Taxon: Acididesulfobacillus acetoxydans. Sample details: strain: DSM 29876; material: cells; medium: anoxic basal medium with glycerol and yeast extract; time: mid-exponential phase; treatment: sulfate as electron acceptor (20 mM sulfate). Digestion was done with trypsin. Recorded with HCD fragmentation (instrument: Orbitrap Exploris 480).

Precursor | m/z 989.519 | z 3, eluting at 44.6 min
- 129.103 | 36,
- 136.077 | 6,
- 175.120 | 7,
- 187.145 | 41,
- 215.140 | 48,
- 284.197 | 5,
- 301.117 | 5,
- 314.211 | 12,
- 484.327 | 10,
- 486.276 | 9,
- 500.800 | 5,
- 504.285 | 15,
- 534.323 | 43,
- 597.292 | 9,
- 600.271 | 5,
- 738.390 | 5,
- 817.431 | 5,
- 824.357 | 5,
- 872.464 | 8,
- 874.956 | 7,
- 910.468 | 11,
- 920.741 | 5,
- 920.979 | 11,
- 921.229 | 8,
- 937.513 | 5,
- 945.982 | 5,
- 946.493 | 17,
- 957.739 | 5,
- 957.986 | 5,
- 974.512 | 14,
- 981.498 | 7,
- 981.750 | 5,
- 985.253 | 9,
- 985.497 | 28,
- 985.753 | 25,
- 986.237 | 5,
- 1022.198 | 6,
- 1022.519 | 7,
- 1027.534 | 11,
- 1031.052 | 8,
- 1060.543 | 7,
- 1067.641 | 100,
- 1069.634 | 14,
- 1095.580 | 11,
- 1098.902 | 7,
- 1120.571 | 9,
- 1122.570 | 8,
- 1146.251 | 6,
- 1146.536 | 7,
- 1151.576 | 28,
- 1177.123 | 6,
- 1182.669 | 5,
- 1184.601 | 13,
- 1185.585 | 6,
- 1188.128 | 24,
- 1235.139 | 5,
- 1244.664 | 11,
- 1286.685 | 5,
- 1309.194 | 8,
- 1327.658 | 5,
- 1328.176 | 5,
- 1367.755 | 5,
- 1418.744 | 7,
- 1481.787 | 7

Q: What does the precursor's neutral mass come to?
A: 2965.535 Da, obtained as 3 × (m/z − 1.00728).

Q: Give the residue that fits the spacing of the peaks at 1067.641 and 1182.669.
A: The spacing of 115.028 matches aspartate (D), whose residue mass is 115.027.

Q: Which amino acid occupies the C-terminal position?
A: R = arginine.

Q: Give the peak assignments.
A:
mz,ion
136.08,imm Y
175.12,y1
187.15,a2
215.14,b2
284.20,int. LVA
301.12,int. AND
314.21,b3
484.33,y4
534.32,y9²⁺
597.29,b6-NH3
872.46,y15²⁺
1027.53,y17²⁺
1067.64,y9
1120.57,y18²⁺
1177.12,y19²⁺
1182.67,y10
1367.76,y12
1481.79,y13

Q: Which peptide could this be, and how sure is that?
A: TLVANDLWYFYVNNADPPFNKPLVR
Assignment confidence: 99%

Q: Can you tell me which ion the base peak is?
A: At m/z 1067.641 the ion is y9, which denotes the last 9 residues (PPFNKPLVR), charge 1+.

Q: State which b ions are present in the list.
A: b2 and b3.

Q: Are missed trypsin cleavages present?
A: There are none.